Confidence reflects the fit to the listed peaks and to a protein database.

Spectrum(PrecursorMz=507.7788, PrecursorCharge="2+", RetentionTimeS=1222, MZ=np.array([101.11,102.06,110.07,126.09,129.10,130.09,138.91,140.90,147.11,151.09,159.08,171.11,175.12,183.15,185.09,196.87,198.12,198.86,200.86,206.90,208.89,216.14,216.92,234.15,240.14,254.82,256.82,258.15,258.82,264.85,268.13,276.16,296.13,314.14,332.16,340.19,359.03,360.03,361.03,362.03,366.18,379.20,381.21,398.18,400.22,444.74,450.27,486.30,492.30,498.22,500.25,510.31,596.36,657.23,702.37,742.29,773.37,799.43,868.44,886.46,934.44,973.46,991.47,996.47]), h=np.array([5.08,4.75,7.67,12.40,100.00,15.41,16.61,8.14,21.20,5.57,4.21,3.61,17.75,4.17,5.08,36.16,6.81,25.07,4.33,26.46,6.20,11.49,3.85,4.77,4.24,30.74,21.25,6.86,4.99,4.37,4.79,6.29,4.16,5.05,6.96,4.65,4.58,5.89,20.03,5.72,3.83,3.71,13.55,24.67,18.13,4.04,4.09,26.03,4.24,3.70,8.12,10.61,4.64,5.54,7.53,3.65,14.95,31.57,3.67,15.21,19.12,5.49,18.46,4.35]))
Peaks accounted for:
y(1)-H2O 129.10
y(7) 799.43
y(4) 486.30
y(1) 147.11
b(4) 400.22
y(1)-NH3 130.09
y(8) 886.46
b(2) 216.14
y(6) 702.37
y(2)-H2O 258.15
b(2)-H2O 198.12
y(2) 276.16
a(1) 101.11
internal PSE 314.14
imm(E) 102.06
internal PSE-H2O 296.13
b(8) 868.44
Possible peptides: {"KSPSEPIEK": "99%"}
Error: +3.7 ppm
Share of listed intensity explained: 38%
Cleavages seen: 7 of 8
Order not fixed by the main ion series: P6-I7

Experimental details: The material is from Candida albicans. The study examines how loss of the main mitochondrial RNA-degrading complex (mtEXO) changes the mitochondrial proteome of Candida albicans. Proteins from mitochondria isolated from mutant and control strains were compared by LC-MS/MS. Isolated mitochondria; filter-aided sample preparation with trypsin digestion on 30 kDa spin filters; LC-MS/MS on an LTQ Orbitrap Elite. Peptides were produced with trypsin as the protease. Acquired on LTQ Orbitrap Elite with HCD.